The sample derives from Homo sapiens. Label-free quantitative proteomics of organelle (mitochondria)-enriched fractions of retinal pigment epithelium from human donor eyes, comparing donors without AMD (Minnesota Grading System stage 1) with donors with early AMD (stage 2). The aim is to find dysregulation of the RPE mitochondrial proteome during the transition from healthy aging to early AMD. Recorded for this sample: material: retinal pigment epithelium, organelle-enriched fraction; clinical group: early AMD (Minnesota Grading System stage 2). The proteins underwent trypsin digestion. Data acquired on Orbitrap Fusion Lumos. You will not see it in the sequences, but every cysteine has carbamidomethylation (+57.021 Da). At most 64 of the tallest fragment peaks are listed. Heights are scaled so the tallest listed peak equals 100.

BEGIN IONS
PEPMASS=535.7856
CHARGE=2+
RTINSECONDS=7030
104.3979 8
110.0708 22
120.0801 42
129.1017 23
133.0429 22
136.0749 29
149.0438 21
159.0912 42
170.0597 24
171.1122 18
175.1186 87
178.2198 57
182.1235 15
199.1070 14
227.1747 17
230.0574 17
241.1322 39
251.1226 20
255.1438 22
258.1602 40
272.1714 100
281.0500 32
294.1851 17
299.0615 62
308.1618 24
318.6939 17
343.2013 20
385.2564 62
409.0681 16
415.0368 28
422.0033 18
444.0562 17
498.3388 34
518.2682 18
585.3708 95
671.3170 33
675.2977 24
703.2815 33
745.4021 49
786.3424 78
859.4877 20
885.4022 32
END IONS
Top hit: (-17.03)-QTLCSLLPR (confidence 99%)
Molecular formula: C46H79N13O14S
Explained intensity: 35%
Bonds covered: 6 of 8
Protein match: Phosphorylase b kinase regulatory subunit beta (PHKB, Q93100)
Position in protein: 277-285
Stretches of unproven order: Q1-L3
Peak assignments: 133.0429 imm. C(cam), 175.1186 y1, 255.1438 y2-NH3, 272.1714 y2, 308.1618 b3-H2O, 385.2564 y3, 498.3388 y4, 585.3708 y5, 745.4021 y6